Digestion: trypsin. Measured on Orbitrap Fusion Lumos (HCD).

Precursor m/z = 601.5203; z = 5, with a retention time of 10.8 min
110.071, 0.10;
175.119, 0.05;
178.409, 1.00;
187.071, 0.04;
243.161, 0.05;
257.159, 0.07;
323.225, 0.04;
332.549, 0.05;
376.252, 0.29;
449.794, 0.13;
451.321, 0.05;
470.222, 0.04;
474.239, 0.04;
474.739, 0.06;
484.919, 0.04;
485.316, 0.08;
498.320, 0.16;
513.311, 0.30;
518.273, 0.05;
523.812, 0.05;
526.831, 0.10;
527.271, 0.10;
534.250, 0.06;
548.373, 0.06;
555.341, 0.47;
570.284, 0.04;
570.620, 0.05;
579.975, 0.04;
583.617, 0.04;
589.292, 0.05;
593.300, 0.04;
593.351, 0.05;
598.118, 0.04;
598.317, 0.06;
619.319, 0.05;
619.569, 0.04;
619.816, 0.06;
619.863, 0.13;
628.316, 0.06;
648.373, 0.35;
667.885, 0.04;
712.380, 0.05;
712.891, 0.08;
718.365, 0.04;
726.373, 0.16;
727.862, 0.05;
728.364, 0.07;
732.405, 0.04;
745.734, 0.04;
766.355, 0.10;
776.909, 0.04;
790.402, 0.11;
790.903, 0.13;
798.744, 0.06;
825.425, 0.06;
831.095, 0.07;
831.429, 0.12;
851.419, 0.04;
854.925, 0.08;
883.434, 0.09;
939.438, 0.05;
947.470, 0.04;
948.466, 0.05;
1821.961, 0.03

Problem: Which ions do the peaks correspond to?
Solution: {"555.341": "y8++", "648.373": "y10++", "513.311": "b2", "376.252": "b1", "726.373": "b10++", "498.320": "y6++", "449.794": "y5++", "619.863": "y9++", "790.903": "b11++ M+1", "831.429": "y20+++ M+1", "790.402": "b11++", "110.071": "imm(H)", "526.831": "y7++", "527.271": "b11+++", "883.434": "b13++", "485.316": "a2", "854.925": "b12++", "712.891": "y11++", "831.095": "y20+++", "257.159": "b2++", "798.744": "y19+++", "548.373": "y2", "598.317": "precursor-NH3^5 M+1", "570.620": "b12+++ M+1", "589.292": "b13+++", "939.438": "b14-NH3++", "451.321": "y1", "332.549": "y6+++", "570.284": "b12+++", "598.118": "precursor-NH3^5", "187.071": "internal EG"}

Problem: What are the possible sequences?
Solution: [+304.2071]-AHPC[+57.0215]LRPEGEQEGEGGPPPRPK[+304.2071], very high, 99%

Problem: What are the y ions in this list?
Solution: y1, y2, y5, y6, y7, y8, y9, y10, y11, y19 and y20.

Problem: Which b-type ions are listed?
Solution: b1, b2, b10, b11, b12 and b13.

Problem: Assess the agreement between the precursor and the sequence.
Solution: From the calculated m/z, 601.5201, an error of +0.3 ppm follows.

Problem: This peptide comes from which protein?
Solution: Zinc finger protein 579 (ZNF579, Q8NAF0), residues 247 to 268.